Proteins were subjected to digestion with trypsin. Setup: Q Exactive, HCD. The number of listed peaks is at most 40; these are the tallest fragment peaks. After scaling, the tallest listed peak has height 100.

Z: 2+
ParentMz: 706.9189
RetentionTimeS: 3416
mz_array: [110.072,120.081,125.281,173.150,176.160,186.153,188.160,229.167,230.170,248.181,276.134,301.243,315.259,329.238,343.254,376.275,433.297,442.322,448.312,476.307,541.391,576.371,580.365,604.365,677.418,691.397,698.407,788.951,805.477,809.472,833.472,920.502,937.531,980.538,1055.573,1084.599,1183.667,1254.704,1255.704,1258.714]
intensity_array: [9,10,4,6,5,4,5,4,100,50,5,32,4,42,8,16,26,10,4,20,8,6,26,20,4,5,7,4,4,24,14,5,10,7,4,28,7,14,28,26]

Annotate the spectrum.
y1 (376.275), y2 (433.297), y3 (580.365), y5 (809.472), y6 (937.531), y7 (1084.599), b1 (329.238), b2 (476.307), b3 (604.365), b5 (833.472), b6 (980.538), y4-NH3 (691.397), y6-NH3 (920.502), a1 (301.243), a2 (448.312), a3 (576.371), a5 (805.477), prec-NH3^2+ (698.407), int FQ (276.134), Imm-F (120.081), tag ion (230.170)

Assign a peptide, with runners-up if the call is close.
[TMT6plex]-VFQTQFGK[TMT6plex], probability 99%